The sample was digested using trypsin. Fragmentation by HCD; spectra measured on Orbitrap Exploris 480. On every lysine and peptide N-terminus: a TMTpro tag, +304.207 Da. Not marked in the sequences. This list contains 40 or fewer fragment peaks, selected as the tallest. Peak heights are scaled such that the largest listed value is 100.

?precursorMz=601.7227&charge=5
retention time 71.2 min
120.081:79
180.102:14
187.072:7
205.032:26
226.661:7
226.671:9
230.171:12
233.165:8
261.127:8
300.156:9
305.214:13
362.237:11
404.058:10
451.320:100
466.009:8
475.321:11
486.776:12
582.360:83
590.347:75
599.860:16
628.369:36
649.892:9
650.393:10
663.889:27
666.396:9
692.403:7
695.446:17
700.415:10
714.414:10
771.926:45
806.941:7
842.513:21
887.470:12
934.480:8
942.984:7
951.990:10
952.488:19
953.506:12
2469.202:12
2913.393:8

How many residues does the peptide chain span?
Residue count: 22.

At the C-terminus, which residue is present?
Lysine [K].

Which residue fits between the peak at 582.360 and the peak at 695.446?
Observed 113.086, residue mass 113.084, matched to leucine or isoleucine (L/I).

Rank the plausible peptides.
1) GLDPERIIGATDSSGELM(+15.99)FLMK, almost certain, 99%

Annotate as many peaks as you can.
F immonium 120.081, int GE 187.072, int LM(+15.99) 261.127, int GEL 300.156, tag ion 305.214, b1 362.237, y1 451.320, b2 475.321, b6 2+ 486.776, y2 582.360, b3 590.347, b8 2+ 599.860, b9 2+ 628.369, b10 2+ 663.889, int PERIIG 666.396, y3 695.446, b11 2+ 714.414, b12 2+ 771.926, y4 842.513, b15 2+ 887.470, b16-H2O 2+ 942.984, b16 2+ 951.990, b16 2+ iso1 952.488

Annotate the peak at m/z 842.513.
That peak, m/z 842.513, is y4: the last 4 residues (FLMK), charge 1+.

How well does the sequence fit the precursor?
Against the calculated m/z of 601.7254, the error is -4.5 ppm.

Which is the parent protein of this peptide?
Chromobox protein homolog 3 (CBX3, Q13185), residues 120 to 141.

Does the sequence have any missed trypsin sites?
The count is 1, after R6.